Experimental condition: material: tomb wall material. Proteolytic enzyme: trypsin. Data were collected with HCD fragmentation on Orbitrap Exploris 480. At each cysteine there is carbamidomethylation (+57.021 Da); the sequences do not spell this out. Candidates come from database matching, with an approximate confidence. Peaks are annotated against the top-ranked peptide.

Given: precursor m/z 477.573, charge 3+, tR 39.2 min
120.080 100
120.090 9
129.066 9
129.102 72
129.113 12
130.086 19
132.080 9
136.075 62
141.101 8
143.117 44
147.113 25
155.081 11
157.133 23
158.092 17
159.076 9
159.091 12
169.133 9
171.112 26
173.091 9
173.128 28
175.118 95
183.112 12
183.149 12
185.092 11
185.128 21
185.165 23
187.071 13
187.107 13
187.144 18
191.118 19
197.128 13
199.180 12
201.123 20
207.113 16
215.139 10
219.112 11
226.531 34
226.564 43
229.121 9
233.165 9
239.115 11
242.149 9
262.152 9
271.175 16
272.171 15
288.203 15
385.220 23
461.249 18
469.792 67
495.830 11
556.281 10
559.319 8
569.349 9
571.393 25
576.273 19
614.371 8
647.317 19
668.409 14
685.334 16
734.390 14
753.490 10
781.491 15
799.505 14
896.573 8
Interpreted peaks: 175.118 = y1 +R | 262.152 = y2 +S | 461.249 = y4 +QA | 576.273 = y5 +D | 647.317 = y6 +A | 239.115 = b2 +HT | 556.281 = b5 +IFG | 685.334 = b6 +E | 158.092 = y1-NH3 | 120.080 = Imm-F | 129.113 = Imm-R
Candidate sequences:
1. HTIFGEVADQASR (firm, 99%)
Modifications: none; Calculated monoisotopic mass: 1429.6950 Da; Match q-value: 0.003; Order not fixed by the main ion series: H1-T2, I3-G5, Q10-A11